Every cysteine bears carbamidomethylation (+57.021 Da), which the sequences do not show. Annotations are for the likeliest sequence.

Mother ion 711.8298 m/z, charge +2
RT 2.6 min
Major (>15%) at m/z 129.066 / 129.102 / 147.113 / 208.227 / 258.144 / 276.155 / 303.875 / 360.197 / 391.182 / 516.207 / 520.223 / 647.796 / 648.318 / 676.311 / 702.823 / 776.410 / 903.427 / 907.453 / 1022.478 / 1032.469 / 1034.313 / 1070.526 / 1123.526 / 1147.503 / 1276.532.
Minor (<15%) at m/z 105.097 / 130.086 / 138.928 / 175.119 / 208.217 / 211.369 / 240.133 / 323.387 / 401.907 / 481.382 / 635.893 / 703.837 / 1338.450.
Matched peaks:
- y1 +K, 147.113
- y2 +E, 276.155
- y3 +D, 391.182
- y4 +E, 520.223
- y5 +K, 648.318
- y6 +K, 776.410
- y7 +M, 907.453
- y8 +D, 1022.478
- y9 +T, 1123.526
- y11²⁺ +GN, 647.796
- y12²⁺ +G, 676.311
- b2 +AG, 129.066
- b6, 516.207
- b9 +MKK, 903.427
- b10 +E, 1032.469
- b11 +D, 1147.503
- b12 +E, 1276.532
- y1-H2O, 129.102
- y1-NH3, 130.086
- y2-H2O, 258.144
- parent-H2O²⁺, 702.823
First choice: AGGNTDMKKEDEK - confident, 99%
Modified residues: none | Precursor error: -0.4 ppm | From protein: Leiomodin-1 (LMOD1, P29536) | Position in protein: 242-254 | Organism: Homo sapiens | Order not fixed by the main ion series: G3-N4

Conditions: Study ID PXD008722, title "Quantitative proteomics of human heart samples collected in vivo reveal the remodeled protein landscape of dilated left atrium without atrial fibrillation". Material from Homo sapiens was analysed. Experimental condition: material: right atrium biopsy; clinical group: mitral valve regurgitation; fraction: 2. Peptides were generated by digestion with trypsin. These are HCD spectra acquired on Q Exactive.